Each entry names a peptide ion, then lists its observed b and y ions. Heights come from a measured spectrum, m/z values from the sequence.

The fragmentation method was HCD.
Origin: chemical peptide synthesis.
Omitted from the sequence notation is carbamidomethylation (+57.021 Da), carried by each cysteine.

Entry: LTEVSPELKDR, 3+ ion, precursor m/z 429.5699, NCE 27
175.119;30.0[y1] 215.139;32.0[b2] 266.166;7.0[y4^2] 290.146;7.0[y2] 330.687;2.0[y5^2] 344.182;2.0[b3]
379.214;95.0[y6^2] 418.241;15.0[y3] 422.730;100.0[y7^2] 472.264;47.0[y8^2] 530.282;2.0[b5] 531.325;19.0[y4]
536.785;73.0[y9^2] 556.795;1.0[b10^2] 587.309;87.0[y10^2] 660.367;10.0[y5] 756.377;1.0[b7] 757.420;73.0[y6]
844.452;50.0[y7] 943.521;19.0[y8]

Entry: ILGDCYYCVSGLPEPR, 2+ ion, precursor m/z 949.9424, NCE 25
175.119;3.0[y1] 227.175;15.0[b2] 272.172;34.0[y2] 284.197;4.0[b3] 399.224;8.0[b4] 401.214;4.0[y3]
498.267;100.0[y4] 559.254;5.0[b5] 611.351;9.0[y5] 668.373;25.0[y6] 722.318;9.0[b6] 750.834;2.0[y12^2]
755.405;56.0[y7] 836.858;8.0[y14^2] 854.473;18.0[y8] 885.381;7.0[b7] 893.400;11.0[y15^2] 1014.504;48.0[y9]
1045.412;4.0[b8] 1144.480;10.0[b9] 1177.567;45.0[y10] 1231.512;2.0[b10] 1288.534;8.0[b11] 1340.630;18.0[y11]
1401.618;13.0[b12] 1500.661;13.0[y12] 1615.688;4.0[y13] 1627.713;2.0[b14] 1672.709;21.0[y14]

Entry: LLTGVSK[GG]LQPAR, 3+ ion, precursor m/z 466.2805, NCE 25
172.108;5.0[y3^2] 175.119;9.0[y1] 227.175;38.0[b2] 292.679;2.0[y5^2] 328.223;5.0[b3] 343.209;86.0[y3]
413.748;4.0[y6^2] 457.264;21.0[y7^2] 471.267;37.0[y4] 506.799;9.0[y8^2] 535.309;15.0[y9^2] 584.352;28.0[y5]
585.833;100.0[y10^2] 642.375;24.0[y11^2] 813.483;5.0[b7] 826.489;9.0[y6] 913.521;20.0[y7] 926.567;2.0[b8]

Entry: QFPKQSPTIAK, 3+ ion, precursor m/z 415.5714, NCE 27
147.113;36.5[y1] 218.150;36.5[y2] 265.171;40.4[y5^2] 276.134;7.7[b2] 308.687;3.8[y6^2] 331.234;21.2[y3]
373.187;1.9[b3] 432.282;30.8[y4] 436.764;17.3[y8^2] 457.740;11.5[b8^2] 485.290;100.0[y9^2] 501.282;7.7[b4]
529.334;76.9[y5] 549.801;7.7[b10^2] 558.824;9.6[y10^2] 616.366;44.2[y6] 744.425;26.9[y7] 872.520;5.8[y8]